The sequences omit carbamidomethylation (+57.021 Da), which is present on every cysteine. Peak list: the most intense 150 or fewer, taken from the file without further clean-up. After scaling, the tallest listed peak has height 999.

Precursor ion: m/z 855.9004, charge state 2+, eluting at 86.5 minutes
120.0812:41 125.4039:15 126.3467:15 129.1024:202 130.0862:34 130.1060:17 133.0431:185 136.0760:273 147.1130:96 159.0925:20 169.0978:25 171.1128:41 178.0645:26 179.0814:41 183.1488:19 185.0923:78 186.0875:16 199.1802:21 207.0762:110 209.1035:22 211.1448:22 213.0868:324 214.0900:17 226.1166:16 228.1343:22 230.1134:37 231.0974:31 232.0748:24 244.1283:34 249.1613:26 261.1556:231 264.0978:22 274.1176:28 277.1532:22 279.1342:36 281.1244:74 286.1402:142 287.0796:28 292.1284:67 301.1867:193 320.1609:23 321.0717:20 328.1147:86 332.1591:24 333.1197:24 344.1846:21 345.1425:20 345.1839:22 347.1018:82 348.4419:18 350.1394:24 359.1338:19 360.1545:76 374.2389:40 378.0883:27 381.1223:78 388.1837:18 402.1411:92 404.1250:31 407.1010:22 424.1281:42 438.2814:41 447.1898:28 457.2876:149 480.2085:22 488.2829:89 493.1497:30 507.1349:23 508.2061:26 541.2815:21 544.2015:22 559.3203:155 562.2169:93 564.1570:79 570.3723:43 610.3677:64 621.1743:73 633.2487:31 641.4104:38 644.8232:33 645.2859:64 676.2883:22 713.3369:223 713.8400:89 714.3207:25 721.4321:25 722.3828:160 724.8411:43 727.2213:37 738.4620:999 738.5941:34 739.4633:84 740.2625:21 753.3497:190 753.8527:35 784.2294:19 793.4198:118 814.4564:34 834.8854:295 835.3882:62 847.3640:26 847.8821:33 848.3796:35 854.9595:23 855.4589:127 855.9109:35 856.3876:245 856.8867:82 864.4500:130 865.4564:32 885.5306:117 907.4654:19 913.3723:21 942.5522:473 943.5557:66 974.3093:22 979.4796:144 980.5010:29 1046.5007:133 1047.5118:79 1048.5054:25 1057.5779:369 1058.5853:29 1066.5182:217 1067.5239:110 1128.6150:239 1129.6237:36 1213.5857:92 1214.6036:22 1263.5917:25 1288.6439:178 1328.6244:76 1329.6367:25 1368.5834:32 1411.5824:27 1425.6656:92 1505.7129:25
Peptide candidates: {"LGDPDFSDAAYANINK": "99%"}
Mods: none; Molecular formula: C75H111N19O27; Monoisotopic mass: 1709.7897 Da; Error: -2.0 ppm; Intensity explained: 31%; Protein match: Gamma-glutamyltransferase (NEMVEDRAFT_v1g112072, A7SBB1); Protein positions: 286-301; Protein's organism: Nematostella vectensis
Fragment assignments: imm F at 120.0812; y1-H2O at 129.1024; y1-NH3 at 130.0862; y1-H2O isotope at 130.1060; imm Y at 136.0760; y1 at 147.1130; b2 at 171.1128; y2-NH3 at 244.1283; y2 at 261.1556; b3 at 286.1402; int DPD at 328.1147; int SDAA at 345.1425; int PDF at 360.1545; y3 at 374.2389; int PDFS at 447.1898; b5-H2O at 480.2085; y4 at 488.2829; y5 at 559.3203; int PDFSD at 562.2169; int PDFSDA at 633.2487; b6 at 645.2859; y13 2+ at 713.3369; y13 2+ isotope at 713.8400; y6 at 722.3828; y7 at 793.4198; y8 at 864.4500; y8 isotope at 865.4564; y9 at 979.4796; y10 at 1066.5182; y10 isotope at 1067.5239; y11 at 1213.5857; y12 at 1328.6244; y12 isotope at 1329.6367; y13 at 1425.6656

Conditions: organism=Nematostella vectensis. Peptides were produced with trypsin as the protease. The measurements used Q Exactive as the mass spectrometer and HCD for fragmentation.